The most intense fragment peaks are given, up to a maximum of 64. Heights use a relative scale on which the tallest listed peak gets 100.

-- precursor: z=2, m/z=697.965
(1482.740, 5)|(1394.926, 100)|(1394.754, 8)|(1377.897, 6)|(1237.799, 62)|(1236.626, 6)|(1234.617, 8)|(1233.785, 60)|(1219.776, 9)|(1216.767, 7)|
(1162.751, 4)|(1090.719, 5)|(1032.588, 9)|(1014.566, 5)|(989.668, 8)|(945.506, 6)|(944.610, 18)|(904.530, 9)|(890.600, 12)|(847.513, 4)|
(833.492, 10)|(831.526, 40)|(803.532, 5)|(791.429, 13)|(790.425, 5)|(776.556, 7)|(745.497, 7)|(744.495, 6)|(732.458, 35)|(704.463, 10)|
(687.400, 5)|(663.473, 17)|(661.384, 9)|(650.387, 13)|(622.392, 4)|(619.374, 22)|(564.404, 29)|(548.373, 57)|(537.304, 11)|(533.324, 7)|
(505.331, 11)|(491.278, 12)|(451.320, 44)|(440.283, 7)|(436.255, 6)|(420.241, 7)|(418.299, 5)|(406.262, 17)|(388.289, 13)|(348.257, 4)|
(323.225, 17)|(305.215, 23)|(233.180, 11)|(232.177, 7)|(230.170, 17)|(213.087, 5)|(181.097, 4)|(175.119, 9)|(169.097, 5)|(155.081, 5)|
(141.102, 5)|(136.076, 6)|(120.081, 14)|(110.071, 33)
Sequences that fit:
1. (tmtpro)-TVNLVLK(tmtpro) 0.99
Modified residues: a TMTpro tag on the N-terminus and a TMTpro tag on K7
Chemical formula: C52[13C]14H117N11[15N]4O16
Theoretical neutral mass: 1393.9154 Da
Backbone bonds with an ion: 6 of 6
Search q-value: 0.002
Marked peaks:
305.215 tag ion
406.262 b1+
440.283 internal-NLVL
451.320 y1+
505.331 b2+
564.404 y2+
619.374 b3+
663.473 y3+
704.463 a4+
732.458 b4+
776.556 y4+
803.532 a5+
831.526 b5+
890.600 y5+
944.610 b6+
989.668 y6+
1394.926 parent+

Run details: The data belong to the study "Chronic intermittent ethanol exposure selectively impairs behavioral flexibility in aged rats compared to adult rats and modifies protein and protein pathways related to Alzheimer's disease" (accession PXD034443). organism=Rattus norvegicus. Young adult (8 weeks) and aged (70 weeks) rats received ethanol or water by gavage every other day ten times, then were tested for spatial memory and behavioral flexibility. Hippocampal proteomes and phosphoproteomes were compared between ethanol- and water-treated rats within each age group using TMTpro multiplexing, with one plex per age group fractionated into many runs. Sample conditions: material: hippocampus; time: aged (70 weeks old at start); tmt mix: ethanol gavage and water gavage rats; fraction: 19. Digestion protease: trypsin. Spectra from Q Exactive HF.